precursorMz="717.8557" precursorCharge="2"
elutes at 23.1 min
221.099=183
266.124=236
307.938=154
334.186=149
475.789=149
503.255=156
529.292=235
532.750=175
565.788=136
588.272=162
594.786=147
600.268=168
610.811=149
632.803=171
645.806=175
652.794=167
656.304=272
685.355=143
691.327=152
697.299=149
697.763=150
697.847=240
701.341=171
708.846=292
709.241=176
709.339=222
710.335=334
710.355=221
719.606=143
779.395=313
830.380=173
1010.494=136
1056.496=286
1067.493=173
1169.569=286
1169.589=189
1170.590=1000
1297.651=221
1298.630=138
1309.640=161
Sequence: HQLNYFLSQER
Reliability: 0.90
Theoretical neutral mass: 1433.7052 Da; Precursor neutral mass: 1433.697 Da; Residues whose order the peaks leave open: N4-Y5, F6-R11
Fragment annotation: 266.124 is b2, 656.304 is b5, 708.846 is prec-H2O 2+, 709.339 is prec-NH3 2+, 779.395 is y6, 1056.496 is y8, 1169.589 is y9, 1297.651 is y10

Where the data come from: The sample: organism: Macaca fascicularis; material: sperm. The protease here was trypsin. Spectrometer: timsTOF Pro.